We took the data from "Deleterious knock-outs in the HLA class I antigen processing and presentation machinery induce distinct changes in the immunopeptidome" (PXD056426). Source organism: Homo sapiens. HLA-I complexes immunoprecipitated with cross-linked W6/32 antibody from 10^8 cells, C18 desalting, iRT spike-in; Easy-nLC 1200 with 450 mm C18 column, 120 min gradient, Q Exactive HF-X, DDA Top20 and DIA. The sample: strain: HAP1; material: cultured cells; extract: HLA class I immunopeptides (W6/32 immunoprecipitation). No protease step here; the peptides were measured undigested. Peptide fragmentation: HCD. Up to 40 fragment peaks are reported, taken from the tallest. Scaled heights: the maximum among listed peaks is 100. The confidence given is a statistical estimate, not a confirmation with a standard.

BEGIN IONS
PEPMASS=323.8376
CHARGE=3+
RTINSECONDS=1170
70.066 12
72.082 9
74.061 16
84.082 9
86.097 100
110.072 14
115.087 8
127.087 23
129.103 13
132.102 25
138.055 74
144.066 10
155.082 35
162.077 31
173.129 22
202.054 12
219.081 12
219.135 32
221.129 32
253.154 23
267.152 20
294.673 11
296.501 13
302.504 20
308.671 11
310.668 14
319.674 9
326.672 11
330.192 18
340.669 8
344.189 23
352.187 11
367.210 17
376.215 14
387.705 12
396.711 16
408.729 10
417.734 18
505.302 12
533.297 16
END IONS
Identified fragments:
- y1 +I, 132.10
- y2 +S, 219.14
- y7 2+, 376.22
- b2 +AM(ox), 219.08
- y7-H2O 2+, 367.21
- b2-CH4SO, 155.08
- precursor-CH4SO 3+, 302.50
- immonium P, 70.07
- immonium L/I, 86.10
- immonium H, 110.07
Top hit: AM(ox)AARPHSI 90%
Precursor mass error: +4.9 ppm | Matched intensity: 35% | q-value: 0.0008 | Protein's organism: Homo sapiens | Neutral mass: 968.491 Da | Residues whose order the peaks leave open: A1-M2, A3-H7